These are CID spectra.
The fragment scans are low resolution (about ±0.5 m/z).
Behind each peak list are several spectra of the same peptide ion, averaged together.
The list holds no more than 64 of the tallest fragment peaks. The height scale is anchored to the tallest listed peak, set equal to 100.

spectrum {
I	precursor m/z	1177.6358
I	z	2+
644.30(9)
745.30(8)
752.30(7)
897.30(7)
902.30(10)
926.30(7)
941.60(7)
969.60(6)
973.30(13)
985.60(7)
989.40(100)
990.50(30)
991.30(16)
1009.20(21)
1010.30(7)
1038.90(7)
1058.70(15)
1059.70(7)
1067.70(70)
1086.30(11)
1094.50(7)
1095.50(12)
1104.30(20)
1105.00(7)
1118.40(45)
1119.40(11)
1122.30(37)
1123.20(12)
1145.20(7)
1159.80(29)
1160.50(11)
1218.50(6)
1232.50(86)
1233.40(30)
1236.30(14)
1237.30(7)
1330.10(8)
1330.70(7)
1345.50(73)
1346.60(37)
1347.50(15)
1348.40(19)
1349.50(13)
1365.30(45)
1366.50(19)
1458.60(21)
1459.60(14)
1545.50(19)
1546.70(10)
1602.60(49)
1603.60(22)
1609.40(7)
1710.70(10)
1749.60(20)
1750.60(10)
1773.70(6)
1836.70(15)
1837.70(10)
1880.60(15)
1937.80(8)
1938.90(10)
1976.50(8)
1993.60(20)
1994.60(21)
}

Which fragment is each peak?
644.30 y6, 745.30 y7 +T, 989.40 y9 +PF, 1118.40 y10 +E, 1232.50 y11 +N, 1345.50 y12 +L, 1458.60 y13 +L, 1545.50 y14 +S, 1602.60 y15 +G, 1836.70 y17 +SF, 1937.80 y18 +T, 969.60 y18++, 1067.70 y20++ +PV, 752.30 b7, 1009.20 b10 +GSL, 1122.30 b11 +L, 1236.30 b12 +N, 1365.30 b13 +E, 1609.40 b15 +PF, 1710.70 b16 +T, 1880.60 b18 +GL, 1993.60 b19 +I, 1104.30 b11-H2O, 1218.50 b12-H2O, 1348.40 b13-NH3, 1094.50 a11, 1749.60 y16 or b17-H2O, 990.50 y9 isotope, 1010.30 b10 isotope, 1119.40 y10 isotope, 1123.20 b11 isotope, 1233.40 y11 isotope, 1237.30 b12 isotope, 1346.60 y12 isotope, 1349.50 b13-NH3 isotope, 1366.50 b13 isotope, 1459.60 y13 isotope, 1546.70 y14 isotope, 1603.60 y15 isotope, 1837.70 y17 isotope, 1938.90 y18 isotope, 1994.60 b19 isotope

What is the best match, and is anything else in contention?
GYPVTSFGSLLNEPFTGLITLK (confident)

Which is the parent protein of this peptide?
4-amino-5-hydroxymethyl-2-methylpyrimidine phosphate synthase (nmt1, P36597), residues 74 to 95.

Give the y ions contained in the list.
y6, y7, y9, y10, y11, y12, y13, y14, y15, y17, y18 and y20.

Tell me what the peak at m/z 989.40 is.
The peak at m/z 989.40 is the ion y9, which here means the last 9 residues (PFTGLITLK), charge 1+.